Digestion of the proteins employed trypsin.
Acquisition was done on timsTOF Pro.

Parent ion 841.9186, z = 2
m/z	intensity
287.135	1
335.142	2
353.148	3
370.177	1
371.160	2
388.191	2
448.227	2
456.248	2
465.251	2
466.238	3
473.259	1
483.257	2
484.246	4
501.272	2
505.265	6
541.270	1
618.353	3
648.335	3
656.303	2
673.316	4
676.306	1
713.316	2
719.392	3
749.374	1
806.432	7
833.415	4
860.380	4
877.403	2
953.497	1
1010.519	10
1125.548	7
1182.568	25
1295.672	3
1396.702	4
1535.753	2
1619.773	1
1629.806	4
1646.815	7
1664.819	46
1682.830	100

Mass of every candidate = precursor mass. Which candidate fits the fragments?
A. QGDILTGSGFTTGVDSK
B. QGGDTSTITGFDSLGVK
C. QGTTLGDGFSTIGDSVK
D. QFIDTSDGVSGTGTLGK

C
Matched fragment ions of the b and y series: 2 for A, 2 for B, 16 for C and 0 for D.

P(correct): 99%
What each peak is: [(287.135, "b3+"), (370.177, "b4-H2O+"), (371.160, "b4-NH3+"), (483.257, "b5-H2O+"), (484.246, "b5-NH3+"), (501.272, "b5+"), (505.265, "y5+"), (541.270, "b6-NH3+"), (618.353, "y6+"), (648.335, "y13++"), (673.316, "b7+"), (713.316, "b8-NH3+"), (719.392, "y7+"), (749.374, "y15++"), (806.432, "y8+"), (833.415, "p-NH3++"), (860.380, "b9-NH3+"), (877.403, "b9+"), (953.497, "y9+"), (1010.519, "y10+"), (1125.548, "y11+"), (1182.568, "y12+"), (1295.672, "y13+"), (1396.702, "y14+"), (1682.830, "p+")]